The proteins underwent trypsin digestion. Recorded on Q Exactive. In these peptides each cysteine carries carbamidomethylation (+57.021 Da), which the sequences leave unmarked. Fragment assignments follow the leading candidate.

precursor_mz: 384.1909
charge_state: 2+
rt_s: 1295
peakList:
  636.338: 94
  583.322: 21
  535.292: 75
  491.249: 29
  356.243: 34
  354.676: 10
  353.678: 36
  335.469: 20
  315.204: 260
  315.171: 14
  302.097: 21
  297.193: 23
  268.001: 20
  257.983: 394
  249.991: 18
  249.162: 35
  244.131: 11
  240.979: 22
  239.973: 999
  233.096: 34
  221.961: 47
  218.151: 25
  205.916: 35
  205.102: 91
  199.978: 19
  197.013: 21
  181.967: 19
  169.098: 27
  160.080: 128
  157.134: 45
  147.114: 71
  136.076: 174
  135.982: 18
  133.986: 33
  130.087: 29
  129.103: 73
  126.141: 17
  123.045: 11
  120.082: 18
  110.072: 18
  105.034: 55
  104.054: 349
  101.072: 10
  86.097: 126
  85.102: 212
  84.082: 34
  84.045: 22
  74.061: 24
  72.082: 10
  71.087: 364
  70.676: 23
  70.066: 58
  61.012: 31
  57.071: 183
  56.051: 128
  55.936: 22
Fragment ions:
147.11: y1 +K
218.15: y2 +A
315.20: y3 +P
535.29: y5 +GY
636.34: y6 +T
233.10: b2 +MT
129.10: y1-H2O
130.09: y1-NH3
297.19: y3-H2O
205.10: a2
70.07: Imm-P
74.06: Imm-T
84.08: Imm-K-NH3
104.05: Imm-M
136.08: Imm-Y
Best candidate: MTGYPAK
How sure: 99%
Mods: none
Formula: C34H54N8O10S
Calculated monoisotopic mass: 766.3684 Da
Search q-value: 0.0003
Measured neutral mass: 766.367 Da